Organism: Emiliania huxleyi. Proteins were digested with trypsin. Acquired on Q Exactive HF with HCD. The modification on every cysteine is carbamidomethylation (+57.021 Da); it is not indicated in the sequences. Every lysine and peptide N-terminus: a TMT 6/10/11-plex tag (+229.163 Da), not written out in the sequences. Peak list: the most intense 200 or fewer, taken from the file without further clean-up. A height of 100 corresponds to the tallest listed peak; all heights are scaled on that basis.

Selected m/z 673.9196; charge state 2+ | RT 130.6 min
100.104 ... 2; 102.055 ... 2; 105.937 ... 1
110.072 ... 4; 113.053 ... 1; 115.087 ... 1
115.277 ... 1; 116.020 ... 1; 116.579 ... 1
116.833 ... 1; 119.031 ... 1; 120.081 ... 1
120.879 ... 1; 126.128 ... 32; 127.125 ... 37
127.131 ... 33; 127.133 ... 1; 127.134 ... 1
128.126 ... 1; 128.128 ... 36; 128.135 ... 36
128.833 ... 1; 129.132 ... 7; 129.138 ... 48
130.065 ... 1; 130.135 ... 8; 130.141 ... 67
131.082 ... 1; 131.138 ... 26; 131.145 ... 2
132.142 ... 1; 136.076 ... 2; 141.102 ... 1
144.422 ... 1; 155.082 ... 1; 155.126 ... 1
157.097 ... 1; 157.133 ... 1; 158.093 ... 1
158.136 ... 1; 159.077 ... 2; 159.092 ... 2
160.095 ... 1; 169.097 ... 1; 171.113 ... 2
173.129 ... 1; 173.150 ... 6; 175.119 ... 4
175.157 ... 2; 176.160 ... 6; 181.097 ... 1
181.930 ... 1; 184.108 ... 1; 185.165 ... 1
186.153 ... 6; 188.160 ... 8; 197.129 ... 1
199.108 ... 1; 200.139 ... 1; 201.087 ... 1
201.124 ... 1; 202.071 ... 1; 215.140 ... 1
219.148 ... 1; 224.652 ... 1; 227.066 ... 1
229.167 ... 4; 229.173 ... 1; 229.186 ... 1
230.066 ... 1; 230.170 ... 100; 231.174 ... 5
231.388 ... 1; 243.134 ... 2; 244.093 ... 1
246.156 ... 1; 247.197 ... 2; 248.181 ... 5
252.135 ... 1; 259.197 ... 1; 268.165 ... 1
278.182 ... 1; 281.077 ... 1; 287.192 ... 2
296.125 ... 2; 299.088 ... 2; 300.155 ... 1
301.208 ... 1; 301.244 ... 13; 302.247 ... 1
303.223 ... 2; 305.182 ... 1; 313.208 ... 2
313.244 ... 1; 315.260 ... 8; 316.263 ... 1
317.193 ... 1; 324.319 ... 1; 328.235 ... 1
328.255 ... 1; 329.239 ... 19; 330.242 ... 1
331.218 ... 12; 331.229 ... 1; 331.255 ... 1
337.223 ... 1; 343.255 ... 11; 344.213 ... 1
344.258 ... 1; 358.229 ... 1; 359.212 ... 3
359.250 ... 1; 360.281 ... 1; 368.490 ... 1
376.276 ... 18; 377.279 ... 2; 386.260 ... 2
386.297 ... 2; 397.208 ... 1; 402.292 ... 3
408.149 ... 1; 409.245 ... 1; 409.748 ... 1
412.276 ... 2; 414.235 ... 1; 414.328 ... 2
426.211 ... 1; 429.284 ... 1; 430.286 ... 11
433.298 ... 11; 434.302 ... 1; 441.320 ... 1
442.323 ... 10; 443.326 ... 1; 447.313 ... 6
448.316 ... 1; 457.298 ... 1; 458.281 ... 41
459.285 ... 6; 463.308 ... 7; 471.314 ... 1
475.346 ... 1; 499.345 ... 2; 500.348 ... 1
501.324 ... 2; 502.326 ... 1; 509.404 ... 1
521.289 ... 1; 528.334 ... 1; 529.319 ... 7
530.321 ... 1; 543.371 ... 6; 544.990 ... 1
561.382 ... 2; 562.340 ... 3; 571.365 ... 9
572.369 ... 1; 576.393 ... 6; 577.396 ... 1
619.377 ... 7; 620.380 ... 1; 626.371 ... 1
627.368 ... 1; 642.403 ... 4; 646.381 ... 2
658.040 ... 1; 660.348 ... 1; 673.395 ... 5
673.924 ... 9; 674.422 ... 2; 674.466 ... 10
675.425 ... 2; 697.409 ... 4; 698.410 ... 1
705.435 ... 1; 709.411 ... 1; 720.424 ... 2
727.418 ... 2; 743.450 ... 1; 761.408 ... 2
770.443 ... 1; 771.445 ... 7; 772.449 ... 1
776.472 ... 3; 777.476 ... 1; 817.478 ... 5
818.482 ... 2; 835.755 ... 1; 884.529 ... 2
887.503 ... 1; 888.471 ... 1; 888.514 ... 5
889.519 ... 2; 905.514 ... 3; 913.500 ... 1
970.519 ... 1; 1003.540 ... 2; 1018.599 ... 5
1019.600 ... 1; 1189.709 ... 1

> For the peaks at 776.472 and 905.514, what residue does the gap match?
The two peaks differ by 129.042; this matches glutamate (E), residue mass 129.043.

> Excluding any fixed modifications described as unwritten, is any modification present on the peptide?
Negative.

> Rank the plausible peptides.
  VLEAELSK: 0.99

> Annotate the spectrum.
mz,ion
102.055,Imm-E
126.128,tag reporter
127.125,tag reporter
127.131,tag reporter
127.133,tag reporter
127.134,tag reporter
128.126,tag reporter
128.128,tag reporter
128.135,tag reporter
129.132,tag reporter
129.138,tag reporter
130.135,tag reporter
130.141,tag reporter
131.138,tag reporter
131.145,tag reporter
132.142,tag reporter 13C
230.170,cleaved tag
231.174,cleaved tag 13C
301.244,a1
302.247,a1 13C
329.239,b1
330.242,b1 13C
344.213,y4-H2O(2+)
359.250,y1-NH3
376.276,y1
377.279,y1 13C
414.328,a2
442.323,b2
443.326,b2 13C
463.308,y2
543.371,a3
571.365,b3
572.369,b3 13C
576.393,y3
577.396,y3 13C
642.403,b4
705.435,y4
743.450,a5
771.445,b5
772.449,b5 13C
776.472,y5
777.476,y5 13C
884.529,b6
887.503,y6-H2O
905.514,y6
1018.599,y7
1019.600,y7 13C
Probably mixed in: LDAPTWGK (2+, m/z 673.40): y2 433.298, b2 458.281, b3 529.319, y3 619.377, b4 626.371, y4 720.424, b5 727.418, y5 817.478, y6 888.514, b6 913.500, b7 970.519, y7 1003.540